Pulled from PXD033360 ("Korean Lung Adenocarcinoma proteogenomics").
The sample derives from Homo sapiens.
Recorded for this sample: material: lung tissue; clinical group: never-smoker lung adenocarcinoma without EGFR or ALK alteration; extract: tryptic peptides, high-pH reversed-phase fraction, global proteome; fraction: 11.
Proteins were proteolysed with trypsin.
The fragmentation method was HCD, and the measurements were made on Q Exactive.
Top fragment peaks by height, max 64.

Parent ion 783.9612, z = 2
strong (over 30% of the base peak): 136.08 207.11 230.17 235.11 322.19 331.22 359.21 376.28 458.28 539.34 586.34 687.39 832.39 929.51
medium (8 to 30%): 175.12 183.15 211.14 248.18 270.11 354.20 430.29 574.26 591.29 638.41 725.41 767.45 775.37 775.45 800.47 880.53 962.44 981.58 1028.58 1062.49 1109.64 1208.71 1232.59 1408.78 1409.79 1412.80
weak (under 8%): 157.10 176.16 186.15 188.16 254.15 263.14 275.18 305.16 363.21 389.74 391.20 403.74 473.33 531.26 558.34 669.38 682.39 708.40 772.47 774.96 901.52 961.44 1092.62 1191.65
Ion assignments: imm(Y) = 136.08, intact tag = 230.17, int. VY = 263.14, a1 = 331.22, b1 = 359.21, y1 = 376.28, a2 = 430.29, b2 = 458.28, y2 = 539.34, a3 = 558.34, b3 = 586.34, y3 = 638.41, b4-H2O = 669.38, b4 = 687.39, y4 = 767.45, a5 = 772.47, prec-H2O++ = 774.96, prec-NH3++ = 775.45, b5 = 800.47, y5 = 880.53, a6 = 901.52, b6 = 929.51, y6 = 981.58, b7 = 1028.58, y7-NH3 = 1092.62, y7 = 1109.64, b8 = 1191.65, y8 = 1208.71
Rank 1: [+229.1629]-EVQTIEVYK[+229.1629] 99%
Mods: a TMT 6/10/11-plex tag on the N-terminus and a TMT 6/10/11-plex tag on K9
Elemental formula: C66[13C]8H121N13[15N]2O21
Monoisotopic mass: 1565.9071 Da
Error: +0.5 ppm
Species: Homo sapiens
Measured neutral mass: 1565.908 Da